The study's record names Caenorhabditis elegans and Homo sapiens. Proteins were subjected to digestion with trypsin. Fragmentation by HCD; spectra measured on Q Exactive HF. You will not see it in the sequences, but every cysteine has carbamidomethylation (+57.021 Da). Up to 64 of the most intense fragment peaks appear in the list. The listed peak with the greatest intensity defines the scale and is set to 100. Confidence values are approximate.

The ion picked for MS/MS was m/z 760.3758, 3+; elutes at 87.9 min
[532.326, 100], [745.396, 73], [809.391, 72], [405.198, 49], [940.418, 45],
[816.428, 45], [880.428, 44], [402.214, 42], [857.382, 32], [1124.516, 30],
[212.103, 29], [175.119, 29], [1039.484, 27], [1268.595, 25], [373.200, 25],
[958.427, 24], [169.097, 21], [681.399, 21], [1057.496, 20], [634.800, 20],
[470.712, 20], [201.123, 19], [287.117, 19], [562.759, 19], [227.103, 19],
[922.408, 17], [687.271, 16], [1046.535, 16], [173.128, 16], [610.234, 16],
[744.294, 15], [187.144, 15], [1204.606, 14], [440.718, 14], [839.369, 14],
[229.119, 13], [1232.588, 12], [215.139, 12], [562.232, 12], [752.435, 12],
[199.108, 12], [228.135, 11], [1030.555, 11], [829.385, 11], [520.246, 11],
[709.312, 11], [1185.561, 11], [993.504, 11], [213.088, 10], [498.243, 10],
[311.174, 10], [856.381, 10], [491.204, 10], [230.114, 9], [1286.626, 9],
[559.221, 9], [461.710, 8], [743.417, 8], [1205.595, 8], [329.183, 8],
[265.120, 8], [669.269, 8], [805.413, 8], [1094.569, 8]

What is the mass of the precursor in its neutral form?
It comes to 2278.106 Da, via (m/z − 1.00728) × 3.

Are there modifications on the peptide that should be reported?
Yes, it is modified: oxidation on M15 and oxidation on M16.

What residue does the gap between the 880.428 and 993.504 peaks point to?
Between the peaks lies a gap of 113.076, matching leucine or isoleucine (L/I), for which the residue mass is 113.084.

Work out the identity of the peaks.
| m/z | ion |
|---|---|
| 169.097 | int(AP) |
| 187.144 | int(IT-CO) |
| 201.123 | y4-NH3^2 |
| 212.103 | int(QT-H2O) |
| 215.139 | int(IT) |
| 228.135 | int(VQ) |
| 230.114 | int(QT) |
| 265.120 | a2 |
| 311.174 | int(TVQ-H2O) |
| 329.183 | int(TVQ) |
| 373.200 | y7-CH4SO^2 |
| 405.198 | y7^2 |
| 440.718 | y8^2 |
| 470.712 | b8-H2O^2 |
| 491.204 | int(PM[+15.9949]M[+15.9949]V) |
| 520.246 | b9-H2O^2 |
| 559.221 | b4 |
| 634.800 | b11-H2O^2 |
| 669.269 | b5-H2O |
| 687.271 | b5 |
| 744.294 | b6 |
| 745.396 | y7-CH4SO |
| 809.391 | y7 |
| 816.428 | y8-CH4SO |
| 829.385 | a7 |
| 839.369 | b7-H2O |
| 857.382 | b7 |
| 880.428 | y8 |
| 940.418 | b8-H2O |
| 958.427 | b8 |
| 993.504 | y9 |
| 1030.555 | y10-CH4SO |
| 1039.484 | b9-H2O |
| 1057.496 | b9 |
| 1094.569 | y10 |
| 1185.561 | b10 |
| 1204.606 | y11-H2O |
| 1205.595 | y11-NH3 |
| 1268.595 | b11-H2O |

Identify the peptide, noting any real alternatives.
EYEHQGITVQTIAPM[+15.9949]M[+15.9949]VATK, probability 0.99

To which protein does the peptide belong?
Very-long-chain 3-oxooacyl-coA reductase let-767 (let-767, Q09517, Caenorhabditis elegans), residues 219 to 238.